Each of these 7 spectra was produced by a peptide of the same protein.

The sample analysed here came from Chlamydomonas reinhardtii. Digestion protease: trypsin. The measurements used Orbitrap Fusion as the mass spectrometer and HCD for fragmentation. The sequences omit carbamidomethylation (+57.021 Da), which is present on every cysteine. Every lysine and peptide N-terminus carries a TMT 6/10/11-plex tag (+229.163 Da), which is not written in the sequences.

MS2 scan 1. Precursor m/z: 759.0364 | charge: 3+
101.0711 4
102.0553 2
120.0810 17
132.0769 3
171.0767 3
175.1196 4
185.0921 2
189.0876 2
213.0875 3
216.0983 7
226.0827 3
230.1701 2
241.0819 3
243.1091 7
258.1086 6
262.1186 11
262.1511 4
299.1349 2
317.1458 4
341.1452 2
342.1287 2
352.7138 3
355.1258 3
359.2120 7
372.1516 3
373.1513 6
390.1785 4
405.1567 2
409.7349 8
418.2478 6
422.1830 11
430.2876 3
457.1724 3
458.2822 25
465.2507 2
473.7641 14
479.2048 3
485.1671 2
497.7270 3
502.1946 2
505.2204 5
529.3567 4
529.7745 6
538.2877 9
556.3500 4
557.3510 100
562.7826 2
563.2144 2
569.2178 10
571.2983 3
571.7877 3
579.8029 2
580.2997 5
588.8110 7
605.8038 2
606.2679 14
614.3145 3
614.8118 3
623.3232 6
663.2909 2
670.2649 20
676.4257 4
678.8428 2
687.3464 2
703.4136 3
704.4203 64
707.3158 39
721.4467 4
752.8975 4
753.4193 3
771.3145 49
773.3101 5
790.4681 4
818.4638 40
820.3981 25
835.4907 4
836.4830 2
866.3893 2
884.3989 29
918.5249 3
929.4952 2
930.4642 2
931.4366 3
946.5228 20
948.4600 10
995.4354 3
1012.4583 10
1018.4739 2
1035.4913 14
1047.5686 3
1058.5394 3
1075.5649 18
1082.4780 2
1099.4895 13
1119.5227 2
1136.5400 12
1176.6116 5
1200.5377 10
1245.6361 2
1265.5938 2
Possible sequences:
1. EVVFNQETSQLTTM(ox)CSR (99%)
Fragment matches:
101.0711  imm. Q
102.0553  imm. E
120.0810  imm. F
171.0767  internal-TS-H2O
175.1196  y1
189.0876  internal-TS
216.0983  internal-SQ
230.1701  tag ion
243.1091  internal-NQ
258.1086  internal-QE
262.1186  internal-FN
262.1511  y2
299.1349  internal-TSQ-H2O
317.1458  internal-TSQ
359.2120  b1
372.1516  internal-NQE
390.1785  internal-FNQ
405.1567  y3-NH3
422.1830  y3
430.2876  a2
458.2822  b2
497.7270  y8-H2O++
505.2204  y4-CH4SO
529.3567  a3
557.3510  b3
569.2178  y4
606.2679  y5-CH4SO
670.2649  y5
676.4257  a4
704.4203  b4
707.3158  y6-CH4SO
771.3145  y6
790.4681  a5
818.4638  b5
820.3981  y7-CH4SO
866.3893  y7-H2O
884.3989  y7
918.5249  a6
929.4952  b6-NH3
946.5228  b6
948.4600  y8-CH4SO
995.4354  y8-NH3
1012.4583  y8
1035.4913  y9-CH4SO
1047.5686  a7
1058.5394  b7-NH3
1075.5649  b7
1099.4895  y9
1136.5400  y10-CH4SO
1176.6116  b8
1200.5377  y10
1245.6361  b9-H2O

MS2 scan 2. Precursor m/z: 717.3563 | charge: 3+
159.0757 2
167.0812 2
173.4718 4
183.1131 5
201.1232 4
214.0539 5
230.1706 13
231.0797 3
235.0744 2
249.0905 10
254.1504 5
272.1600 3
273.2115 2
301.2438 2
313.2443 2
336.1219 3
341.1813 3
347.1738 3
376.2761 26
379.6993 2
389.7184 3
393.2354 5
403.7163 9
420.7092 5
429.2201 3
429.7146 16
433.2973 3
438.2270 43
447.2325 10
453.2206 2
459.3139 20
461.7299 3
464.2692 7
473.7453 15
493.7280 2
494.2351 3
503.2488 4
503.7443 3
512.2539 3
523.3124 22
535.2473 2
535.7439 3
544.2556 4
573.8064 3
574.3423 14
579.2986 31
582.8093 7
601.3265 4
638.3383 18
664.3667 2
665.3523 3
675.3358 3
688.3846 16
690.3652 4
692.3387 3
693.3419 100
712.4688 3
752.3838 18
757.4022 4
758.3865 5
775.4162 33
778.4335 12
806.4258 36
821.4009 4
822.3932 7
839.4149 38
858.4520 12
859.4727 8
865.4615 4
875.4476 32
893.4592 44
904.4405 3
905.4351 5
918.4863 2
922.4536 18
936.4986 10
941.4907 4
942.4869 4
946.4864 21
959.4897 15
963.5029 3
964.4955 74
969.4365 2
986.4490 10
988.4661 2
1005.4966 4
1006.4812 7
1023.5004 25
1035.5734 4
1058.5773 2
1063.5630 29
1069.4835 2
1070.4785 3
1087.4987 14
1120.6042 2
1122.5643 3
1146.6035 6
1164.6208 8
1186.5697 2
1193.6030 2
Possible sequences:
1. YADNISAVTM(ox)SNDM(ox)K (99%)
Fragment matches:
159.0757  internal-SA
183.1131  internal-IS-H2O
201.1232  internal-IS
230.1706  tag ion
231.0797  internal-TM(ox)-H2O
235.0744  internal-M(ox)S
249.0905  internal-TM(ox)
254.1504  internal-ISA-H2O
272.1600  internal-ISA
336.1219  internal-TM(ox)S
376.2761  y1
393.2354  b1
459.3139  y2-CH4SO
461.7299  y6-CH4SO++
464.2692  b2
493.7280  y6++
512.2539  y7-CH4SO++
523.3124  y2
535.2473  y7-H2O++
535.7439  y7-NH3++
544.2556  y7++
574.3423  y3-CH4SO
579.2986  b3
638.3383  y3
675.3358  b4-H2O
688.3846  y4-CH4SO
693.3419  b4
752.3838  y4
775.4162  y5-CH4SO
778.4335  a5
806.4258  b5
821.4009  y5-H2O
822.3932  y5-NH3
839.4149  y5
865.4615  a6
875.4476  b6-H2O
893.4592  b6
922.4536  y6-CH4SO
936.4986  a7
946.4864  b7-H2O
964.4955  b7
986.4490  y6
1023.5004  y7-CH4SO
1035.5734  a8
1063.5630  b8
1069.4835  y7-H2O
1070.4785  y7-NH3
1087.4987  y7
1122.5643  y8-CH4SO
1146.6035  b9-H2O
1164.6208  b9
1186.5697  y8
1193.6030  y9-CH4SO

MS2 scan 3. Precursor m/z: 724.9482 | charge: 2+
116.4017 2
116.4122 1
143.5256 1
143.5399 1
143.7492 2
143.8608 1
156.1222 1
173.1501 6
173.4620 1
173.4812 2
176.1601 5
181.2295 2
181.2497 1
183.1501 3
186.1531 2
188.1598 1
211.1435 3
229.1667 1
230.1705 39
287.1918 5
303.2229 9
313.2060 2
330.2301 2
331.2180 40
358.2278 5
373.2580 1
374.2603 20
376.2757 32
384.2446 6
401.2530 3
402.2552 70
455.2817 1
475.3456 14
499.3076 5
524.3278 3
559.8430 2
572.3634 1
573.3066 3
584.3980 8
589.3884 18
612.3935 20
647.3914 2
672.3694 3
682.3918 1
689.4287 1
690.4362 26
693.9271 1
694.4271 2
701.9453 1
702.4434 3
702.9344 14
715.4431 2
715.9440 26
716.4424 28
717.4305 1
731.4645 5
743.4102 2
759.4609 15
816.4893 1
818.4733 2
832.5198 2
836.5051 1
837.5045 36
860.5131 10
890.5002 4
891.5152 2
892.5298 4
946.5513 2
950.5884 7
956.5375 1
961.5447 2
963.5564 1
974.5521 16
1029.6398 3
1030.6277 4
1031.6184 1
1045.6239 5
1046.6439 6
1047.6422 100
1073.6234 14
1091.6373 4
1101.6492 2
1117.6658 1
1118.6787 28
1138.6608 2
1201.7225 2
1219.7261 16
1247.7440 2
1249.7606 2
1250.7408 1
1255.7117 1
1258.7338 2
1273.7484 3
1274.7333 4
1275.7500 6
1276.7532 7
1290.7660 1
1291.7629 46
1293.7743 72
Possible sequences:
1. TAPIFTNVK (99%)
Fragment matches:
183.1501  internal-PI-CO
211.1435  internal-PI
230.1705  tag ion
303.2229  a1
331.2180  b1
374.2603  a2
376.2757  y1
384.2446  b2-H2O
402.2552  b2
475.3456  y2
499.3076  b3
524.3278  y7++
559.8430  y8++
572.3634  y3-NH3
573.3066  internal-PIFTN
584.3980  a4
589.3884  y3
612.3935  b4
672.3694  internal-PIFTNV
690.4362  y4
715.9440  parent-H2O++
716.4424  parent-NH3++
731.4645  a5
759.4609  b5
832.5198  a6
837.5045  y5
860.5131  b6
946.5513  a7
950.5884  y6
956.5375  b7-H2O
974.5521  b7
1029.6398  y7-H2O
1045.6239  a8
1047.6422  y7
1073.6234  b8
1101.6492  y8-NH3
1118.6787  y8

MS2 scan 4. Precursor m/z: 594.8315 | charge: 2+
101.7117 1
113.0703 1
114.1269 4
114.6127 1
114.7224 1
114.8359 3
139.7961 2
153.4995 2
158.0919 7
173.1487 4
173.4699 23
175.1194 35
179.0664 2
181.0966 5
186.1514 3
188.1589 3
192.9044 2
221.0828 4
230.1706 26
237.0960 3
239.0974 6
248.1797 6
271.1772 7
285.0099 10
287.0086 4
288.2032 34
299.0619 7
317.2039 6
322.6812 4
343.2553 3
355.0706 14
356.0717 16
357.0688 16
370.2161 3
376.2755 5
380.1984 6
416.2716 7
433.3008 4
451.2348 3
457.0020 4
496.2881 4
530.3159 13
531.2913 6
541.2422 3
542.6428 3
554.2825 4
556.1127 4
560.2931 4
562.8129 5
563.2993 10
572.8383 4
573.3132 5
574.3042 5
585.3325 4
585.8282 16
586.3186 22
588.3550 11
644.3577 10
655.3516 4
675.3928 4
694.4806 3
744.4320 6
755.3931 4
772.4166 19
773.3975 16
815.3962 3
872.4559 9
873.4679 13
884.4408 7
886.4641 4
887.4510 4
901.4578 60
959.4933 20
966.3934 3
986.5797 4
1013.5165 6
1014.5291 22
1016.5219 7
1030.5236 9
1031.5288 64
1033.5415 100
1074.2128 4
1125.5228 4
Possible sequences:
1. SVNNQELR (99%)
Fragment matches:
158.0919  y1-NH3
175.1194  y1
230.1706  tag ion
271.1772  y2-NH3
288.2032  y2
317.2039  b1
416.2716  b2
530.3159  b3
585.8282  parent-H2O++
586.3186  parent-NH3++
644.3577  b4
755.3931  b5-NH3
772.4166  b5
773.3975  y6
872.4559  y7
873.4679  a6
884.4408  b6-NH3
901.4578  b6

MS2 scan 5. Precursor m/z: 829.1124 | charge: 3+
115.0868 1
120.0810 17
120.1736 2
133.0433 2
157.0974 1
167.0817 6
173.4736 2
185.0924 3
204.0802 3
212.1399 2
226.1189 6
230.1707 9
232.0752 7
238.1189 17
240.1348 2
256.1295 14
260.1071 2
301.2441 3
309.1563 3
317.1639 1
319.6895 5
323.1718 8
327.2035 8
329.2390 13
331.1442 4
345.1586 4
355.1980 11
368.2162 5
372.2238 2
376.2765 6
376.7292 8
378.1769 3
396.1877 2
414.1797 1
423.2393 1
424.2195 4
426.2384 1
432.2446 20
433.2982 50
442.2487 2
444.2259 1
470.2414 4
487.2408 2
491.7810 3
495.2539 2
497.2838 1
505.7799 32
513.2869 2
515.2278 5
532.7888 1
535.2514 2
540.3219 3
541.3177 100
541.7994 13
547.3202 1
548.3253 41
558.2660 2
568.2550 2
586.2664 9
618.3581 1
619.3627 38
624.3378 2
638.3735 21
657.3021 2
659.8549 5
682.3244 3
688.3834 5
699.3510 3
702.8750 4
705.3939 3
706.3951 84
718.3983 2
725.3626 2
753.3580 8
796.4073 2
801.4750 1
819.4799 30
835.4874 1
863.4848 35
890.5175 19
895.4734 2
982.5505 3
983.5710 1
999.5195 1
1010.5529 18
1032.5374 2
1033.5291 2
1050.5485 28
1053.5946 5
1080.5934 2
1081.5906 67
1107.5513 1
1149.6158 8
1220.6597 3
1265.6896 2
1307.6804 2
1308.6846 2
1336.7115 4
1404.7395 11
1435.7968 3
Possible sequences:
1. VPDPPQFAPSAVCAISADGK (99%)
Fragment matches:
120.0810  imm. F
133.0433  imm. C(cam)
157.0974  internal-PS-CO
167.0817  internal-PS-H2O
185.0924  internal-PS
204.0802  internal-CA-CO
226.1189  internal-PQ
230.1707  tag ion
232.0752  internal-CA
238.1189  internal-APS-H2O
256.1295  internal-APS
260.1071  internal-VC
301.2441  a1
323.1718  internal-PPQ
329.2390  b1
331.1442  internal-AVC
345.1586  internal-CAI
355.1980  internal-PSAV
376.2765  y1
433.2982  y2
444.2259  internal-PQFA
470.2414  internal-PPQF
515.2278  internal-PSAVC
535.2514  internal-PDPPQ
541.3177  b3
548.3253  y3
586.2664  internal-PSAVCA
619.3627  y4
638.3735  b4
682.3244  internal-PDPPQF
688.3834  y5-H2O
702.8750  y12++
706.3951  y5
801.4750  y6-H2O
819.4799  y6
835.4874  a6
863.4848  b6
890.5175  y7
1010.5529  b7
1032.5374  y8-H2O
1033.5291  y8-NH3
1050.5485  y8
1053.5946  a8
1081.5906  b8
1149.6158  y9
1220.6597  y10
1307.6804  y11
1308.6846  y11 isotope
1336.7115  b11
1404.7395  y12

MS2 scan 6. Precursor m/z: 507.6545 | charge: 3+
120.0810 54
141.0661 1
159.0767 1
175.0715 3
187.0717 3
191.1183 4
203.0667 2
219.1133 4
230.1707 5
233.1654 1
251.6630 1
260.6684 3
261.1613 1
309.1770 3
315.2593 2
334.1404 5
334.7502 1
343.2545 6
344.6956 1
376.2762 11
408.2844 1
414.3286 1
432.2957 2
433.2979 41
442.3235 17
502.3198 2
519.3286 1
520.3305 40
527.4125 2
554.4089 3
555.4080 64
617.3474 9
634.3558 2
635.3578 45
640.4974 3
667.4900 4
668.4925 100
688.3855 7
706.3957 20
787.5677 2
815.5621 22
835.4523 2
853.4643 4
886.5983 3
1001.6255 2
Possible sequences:
1. IVLLFADSGK (99%)
Fragment matches:
120.0810  imm. F
159.0767  internal-AD-CO
175.0715  internal-DS-CO
187.0717  internal-AD
191.1183  internal-FA-CO
203.0667  internal-DS
219.1133  internal-FA
230.1707  tag ion
233.1654  internal-LF-CO
251.6630  y3-H2O++
260.6684  y3++
261.1613  internal-LF
309.1770  y4-H2O++
315.2593  a1
334.1404  internal-FAD
343.2545  b1
344.6956  y5-H2O++
376.2762  y1
414.3286  a2
433.2979  y2
442.3235  b2
502.3198  y3-H2O
520.3305  y3
527.4125  a3
555.4080  b3
617.3474  y4-H2O
635.3578  y4
640.4974  a4
668.4925  b4
688.3855  y5-H2O
706.3957  y5
787.5677  a5
815.5621  b5
835.4523  y6-H2O
853.4643  y6
886.5983  b6
1001.6255  b7

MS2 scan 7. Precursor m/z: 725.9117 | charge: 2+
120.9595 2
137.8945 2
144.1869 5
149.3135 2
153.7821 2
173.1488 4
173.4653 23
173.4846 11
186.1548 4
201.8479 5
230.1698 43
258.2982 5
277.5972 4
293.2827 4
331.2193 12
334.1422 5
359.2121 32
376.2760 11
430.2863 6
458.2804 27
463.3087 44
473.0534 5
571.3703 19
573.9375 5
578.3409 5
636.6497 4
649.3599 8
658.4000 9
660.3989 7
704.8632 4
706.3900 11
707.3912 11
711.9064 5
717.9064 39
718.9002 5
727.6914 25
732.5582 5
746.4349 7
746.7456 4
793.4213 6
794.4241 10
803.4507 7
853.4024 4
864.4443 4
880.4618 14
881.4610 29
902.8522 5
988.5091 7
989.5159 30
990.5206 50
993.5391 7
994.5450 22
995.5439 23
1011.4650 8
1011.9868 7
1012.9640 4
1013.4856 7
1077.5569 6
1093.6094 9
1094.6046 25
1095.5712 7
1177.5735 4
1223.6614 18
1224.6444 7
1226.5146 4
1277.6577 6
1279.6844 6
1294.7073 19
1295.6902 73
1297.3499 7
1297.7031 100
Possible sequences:
1. EVLSSGADSK (99%)
Fragment matches:
230.1698  tag ion
331.2193  a1
359.2121  b1
376.2760  y1
430.2863  a2
458.2804  b2
463.3087  y2
571.3703  b3
578.3409  y3
649.3599  y4
658.4000  b4
706.3900  y5
793.4213  y6
880.4618  y7
988.5091  b8
993.5391  y8

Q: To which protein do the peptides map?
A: Ion transport domain-containing protein (CHLRE_10g434600v5, A0A2K3DA34).